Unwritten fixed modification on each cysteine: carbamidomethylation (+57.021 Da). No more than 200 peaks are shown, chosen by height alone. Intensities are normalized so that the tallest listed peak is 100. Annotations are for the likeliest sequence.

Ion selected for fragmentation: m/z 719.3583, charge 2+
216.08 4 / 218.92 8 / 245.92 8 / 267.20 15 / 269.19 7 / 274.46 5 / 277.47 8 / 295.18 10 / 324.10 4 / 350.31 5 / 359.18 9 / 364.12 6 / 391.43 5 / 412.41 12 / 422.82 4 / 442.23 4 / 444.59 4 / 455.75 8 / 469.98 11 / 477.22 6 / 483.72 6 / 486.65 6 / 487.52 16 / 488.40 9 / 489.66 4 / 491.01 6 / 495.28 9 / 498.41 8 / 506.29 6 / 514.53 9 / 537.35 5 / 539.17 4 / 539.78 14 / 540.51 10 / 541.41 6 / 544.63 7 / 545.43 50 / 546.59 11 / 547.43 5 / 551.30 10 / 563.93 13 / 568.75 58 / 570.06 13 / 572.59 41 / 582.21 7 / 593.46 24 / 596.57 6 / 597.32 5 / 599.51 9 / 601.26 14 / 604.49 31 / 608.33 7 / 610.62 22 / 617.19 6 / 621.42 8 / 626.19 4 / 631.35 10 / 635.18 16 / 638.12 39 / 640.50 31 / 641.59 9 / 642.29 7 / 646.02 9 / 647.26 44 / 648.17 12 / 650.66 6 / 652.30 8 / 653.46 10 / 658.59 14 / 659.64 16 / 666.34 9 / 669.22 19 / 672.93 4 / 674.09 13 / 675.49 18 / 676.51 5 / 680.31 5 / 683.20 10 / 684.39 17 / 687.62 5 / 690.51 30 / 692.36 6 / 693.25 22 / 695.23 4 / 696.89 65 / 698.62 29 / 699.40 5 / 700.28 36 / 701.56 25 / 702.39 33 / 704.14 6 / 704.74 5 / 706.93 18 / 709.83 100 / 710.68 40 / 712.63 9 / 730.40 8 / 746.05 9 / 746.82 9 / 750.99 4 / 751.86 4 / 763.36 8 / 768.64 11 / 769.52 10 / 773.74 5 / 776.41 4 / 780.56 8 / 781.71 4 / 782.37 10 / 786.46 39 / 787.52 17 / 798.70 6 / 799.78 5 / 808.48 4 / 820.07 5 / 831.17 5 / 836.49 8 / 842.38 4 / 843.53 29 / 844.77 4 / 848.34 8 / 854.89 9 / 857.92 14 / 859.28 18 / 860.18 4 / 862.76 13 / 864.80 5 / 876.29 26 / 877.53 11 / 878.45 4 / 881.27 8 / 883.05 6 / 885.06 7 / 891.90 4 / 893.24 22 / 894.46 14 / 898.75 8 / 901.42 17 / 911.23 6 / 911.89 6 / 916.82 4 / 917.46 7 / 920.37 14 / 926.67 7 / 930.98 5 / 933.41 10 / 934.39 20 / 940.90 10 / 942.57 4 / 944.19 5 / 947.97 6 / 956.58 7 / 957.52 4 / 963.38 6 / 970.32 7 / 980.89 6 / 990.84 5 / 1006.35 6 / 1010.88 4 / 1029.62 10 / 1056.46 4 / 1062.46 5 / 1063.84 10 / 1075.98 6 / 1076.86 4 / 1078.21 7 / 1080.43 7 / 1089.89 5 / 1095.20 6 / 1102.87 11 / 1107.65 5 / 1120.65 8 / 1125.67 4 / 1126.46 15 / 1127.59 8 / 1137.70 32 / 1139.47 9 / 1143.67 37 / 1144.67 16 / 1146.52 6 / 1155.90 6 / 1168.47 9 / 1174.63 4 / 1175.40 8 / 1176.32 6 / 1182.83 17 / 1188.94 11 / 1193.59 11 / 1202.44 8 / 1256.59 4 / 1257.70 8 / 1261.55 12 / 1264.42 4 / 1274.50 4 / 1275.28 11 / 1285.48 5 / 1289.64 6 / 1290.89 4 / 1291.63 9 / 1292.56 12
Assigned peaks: 359.18 is y3, 545.43 is y5, 658.59 is y6, 786.46 is y7, 1029.62 is y9, 1143.67 is y10, 572.59 is y10^2, 638.12 is y11^2, 295.18 is b2, 652.30 is b5, 1291.63 is b11, 635.18 is b5-17, 763.36 is b6-17, 876.29 is b7-17, 933.41 is b8-17, 1062.46 is b9-17, 1174.63 is b10-18, 267.20 is a2, 495.28 is a4, 546.59 is y5 M+1, 787.52 is y7 M+1, 1144.67 is y10 M+1
Candidate sequences:
  YMNNEQIGELVK | near certain
Modifications: none
Chemical formula: C62H100N16O21S
Mass error: +3.5 ppm
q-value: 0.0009
Observed mass: 1436.702 Da

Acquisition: Organism(s): Saccharomyces cerevisiae. Cleavage enzyme: trypsin. Data acquired on LTQ Orbitrap. The fragment scans are low resolution (about ±0.5 m/z).